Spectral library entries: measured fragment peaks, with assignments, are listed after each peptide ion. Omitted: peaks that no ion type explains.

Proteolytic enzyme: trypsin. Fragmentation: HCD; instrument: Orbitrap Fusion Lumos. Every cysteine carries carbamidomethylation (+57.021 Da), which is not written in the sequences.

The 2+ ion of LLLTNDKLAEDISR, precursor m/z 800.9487
Masse 175.120 Int. 42 "y1"
Masse 187.145 Int. 11 "int LT-CO"
Masse 197.129 Int. 9 "int LT-H2O"
Masse 199.181 Int. 94 "a2"
Masse 215.140 Int. 26 "int LT"
Masse 227.176 Int. 100 "b2"
Masse 262.152 Int. 12 "y2"
Masse 329.183 Int. 10 "int LTN"
Masse 331.126 Int. 10 "int TND"
Masse 340.261 Int. 16 "b3"
Masse 375.237 Int. 47 "y3"
Masse 441.309 Int. 11 "b4"
Masse 490.264 Int. 21 "y4"
Masse 580.801 Int. 10 "y10++"
Masse 581.304 Int. 10 "y10++ 13C"
Masse 619.307 Int. 20 "y5"
Masse 631.325 Int. 45 "y11++"
Masse 678.862 Int. 11 "y12-H2O++"
Masse 679.360 Int. 12 "y12-NH3++"
Masse 687.868 Int. 64 "y12++"
Masse 690.344 Int. 60 "y6"
Masse 744.409 Int. 24 "y13++"
Masse 791.946 Int. 24 "parent-H2O++"
Masse 792.444 Int. 31 "parent-NH3++"
Masse 803.428 Int. 61 "y7"
Masse 931.524 Int. 42 "y8"
Masse 1046.550 Int. 27 "y9"
Masse 1143.569 Int. 9 "y10-NH3"
Masse 1160.595 Int. 36 "y10"
Masse 1244.619 Int. 10 "y11-NH3"
Masse 1261.641 Int. 37 "y11"
Masse 1374.725 Int. 17 "y12"
Reliability: 99%

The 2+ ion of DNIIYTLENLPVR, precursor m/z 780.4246
Masse 136.076 Int. 11 "Imm-Y"
Masse 169.134 Int. 2 "int PV-CO"
Masse 175.120 Int. 9 "y1"
Masse 187.145 Int. 2 "int TL-CO"
Masse 197.129 Int. 2 "int PV"
Masse 199.181 Int. 6 "int II-CO"
Masse 200.140 Int. 4 "int NI-CO"
Masse 202.083 Int. 8 "a2"
Masse 212.067 Int. 14 "b2-H2O"
Masse 213.051 Int. 8 "b2-NH3"
Masse 215.140 Int. 3 "int TL"
Masse 227.176 Int. 5 "int II"
Masse 228.135 Int. 3 "int NI"
Masse 230.078 Int. 100 "b2"
Masse 243.135 Int. 3 "int LE"
Masse 249.161 Int. 3 "int IY-CO"
Masse 277.156 Int. 2 "int IY"
Masse 315.168 Int. 13 "a3"
Masse 325.152 Int. 2 "b3-H2O"
Masse 341.220 Int. 3 "int NII"
Masse 343.163 Int. 56 "b3"
Masse 354.215 Int. 5 "y3-NH3"
Masse 371.242 Int. 21 "y3"
Masse 428.253 Int. 2 "a4"
Masse 456.247 Int. 10 "b4"
Masse 484.326 Int. 5 "y4"
Masse 598.370 Int. 11 "y5"
Masse 727.412 Int. 19 "y6"
Masse 840.496 Int. 14 "y7"
Masse 941.544 Int. 34 "y8"
Masse 1086.595 Int. 4 "y9-H2O"
Masse 1104.607 Int. 61 "y9"
Masse 1217.691 Int. 23 "y10"
Reliability: 99%